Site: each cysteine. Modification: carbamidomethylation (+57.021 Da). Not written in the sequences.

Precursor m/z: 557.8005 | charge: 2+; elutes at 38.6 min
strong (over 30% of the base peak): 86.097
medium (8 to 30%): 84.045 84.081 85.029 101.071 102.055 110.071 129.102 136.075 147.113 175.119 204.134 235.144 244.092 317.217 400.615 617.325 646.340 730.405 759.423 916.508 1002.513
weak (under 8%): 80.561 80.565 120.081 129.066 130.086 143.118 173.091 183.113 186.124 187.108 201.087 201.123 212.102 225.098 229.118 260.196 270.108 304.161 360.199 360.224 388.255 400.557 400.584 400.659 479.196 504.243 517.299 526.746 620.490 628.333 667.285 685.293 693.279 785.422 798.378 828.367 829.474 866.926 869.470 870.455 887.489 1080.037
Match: HSEVTMILGK
ID confidence: confident
PTMs: none; Molecular formula: C48H83N13O15S; Share of listed intensity explained: 44%; Bond coverage: 5 of 9; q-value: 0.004; Species: Schistosoma mansoni; Order not fixed by the main ion series: H1-S2, E3-M6
Fragment ions: Imm-E-H2O = 84.045, Imm-K-NH3 = 84.081, Imm-L/I = 86.097, Imm-E = 102.055, Imm-H = 110.071, y1-H2O = 129.102, y1-NH3 = 130.086, y1 = 147.113, y2-H2O = 186.124, y2-NH3 = 187.108, y2 = 204.134, b2 = 225.098, y3 = 317.217, b6-H2O = 667.285, b6 = 685.293, b7 = 798.378
Probably mixed in: AESVLLAEER [z=2] - y1 = 175.119, b2 = 201.087, y2 = 304.161, y4 = 504.243, y5 = 617.325, y6 = 730.405, y7 = 829.474, y8 = 916.508

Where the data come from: Organism: Schistosoma mansoni. Sample conditions: material: esophageal fragment of adult worm; time: adult, 45 days after mouse infection. Protease used: trypsin. For these measurements the instrument was Q Exactive HF.